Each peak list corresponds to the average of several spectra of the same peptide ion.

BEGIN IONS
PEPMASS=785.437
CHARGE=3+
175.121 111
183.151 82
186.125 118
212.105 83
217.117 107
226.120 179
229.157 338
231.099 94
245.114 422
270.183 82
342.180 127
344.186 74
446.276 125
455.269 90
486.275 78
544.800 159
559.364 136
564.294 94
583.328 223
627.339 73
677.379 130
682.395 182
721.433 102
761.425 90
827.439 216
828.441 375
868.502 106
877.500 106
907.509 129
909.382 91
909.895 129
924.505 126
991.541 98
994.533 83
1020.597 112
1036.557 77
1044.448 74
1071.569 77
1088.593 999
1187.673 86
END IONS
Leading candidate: NVQINLPGALFVPNSLLNQFR
Certainty: very strong
PTMs: none
Formula: C108H172N30O29
Monoisotopic mass: 2353.2906 Da
Share of listed intensity explained: 50%
Residues whose order the peaks leave open: N1-Q3, N5-L6, P7-A9, S15-L16, N18-F20
Assigned peaks: 175.12 y1, 186.13 a2, 212.11 int(PN), 217.12 y3-NH3++, 226.12 int(PGA), 342.18 b3, 455.27 b4, 486.28 int(PGALF), 544.80 y9++, 564.29 y4, 677.38 y5, 682.40 b6, 877.50 y7, 907.51 b9, 991.54 y8, 1020.60 b10, 1071.57 y9-NH3, 1088.59 y9, 1187.67 y10

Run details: The sample was taken from Escherichia coli. Ions fragmented via HCD.